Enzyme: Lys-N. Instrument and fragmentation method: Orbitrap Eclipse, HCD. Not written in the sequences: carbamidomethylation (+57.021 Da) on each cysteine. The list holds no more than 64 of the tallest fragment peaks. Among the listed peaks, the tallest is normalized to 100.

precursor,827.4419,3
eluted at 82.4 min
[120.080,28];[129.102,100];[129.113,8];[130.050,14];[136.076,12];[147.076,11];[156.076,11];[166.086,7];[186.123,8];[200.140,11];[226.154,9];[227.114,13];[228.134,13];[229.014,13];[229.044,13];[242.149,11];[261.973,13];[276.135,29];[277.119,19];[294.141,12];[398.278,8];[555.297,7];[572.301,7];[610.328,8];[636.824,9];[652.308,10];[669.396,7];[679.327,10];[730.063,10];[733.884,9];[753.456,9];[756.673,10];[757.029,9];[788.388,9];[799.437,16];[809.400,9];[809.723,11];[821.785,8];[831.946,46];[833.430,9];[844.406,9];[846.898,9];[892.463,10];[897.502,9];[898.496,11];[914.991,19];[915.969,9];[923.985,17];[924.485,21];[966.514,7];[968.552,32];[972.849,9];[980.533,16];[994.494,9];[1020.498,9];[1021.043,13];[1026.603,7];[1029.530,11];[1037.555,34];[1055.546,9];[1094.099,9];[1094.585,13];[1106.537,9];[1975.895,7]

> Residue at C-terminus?
It is phenylalanine (F).

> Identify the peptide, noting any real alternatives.
* KGLVNLQSGAPKPEENPSLNIQF 0.99

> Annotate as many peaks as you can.
immonium F at 120.080, y1 at 166.086, b2 at 186.123, y2-H2O at 276.135, y2-NH3 at 277.119, y2 at 294.141, b4 at 398.278, b7 at 753.456, b16++ at 831.946, b9 at 897.502, b18-H2O++ at 914.991, b18++ at 923.985, b18++ isotope at 924.485, b10 at 968.552, b19++ at 980.533, b20++ at 1037.555, b21++ at 1094.099

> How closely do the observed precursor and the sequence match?
The calculated m/z equals 827.4430; accordingly, the error equals -1.3 ppm.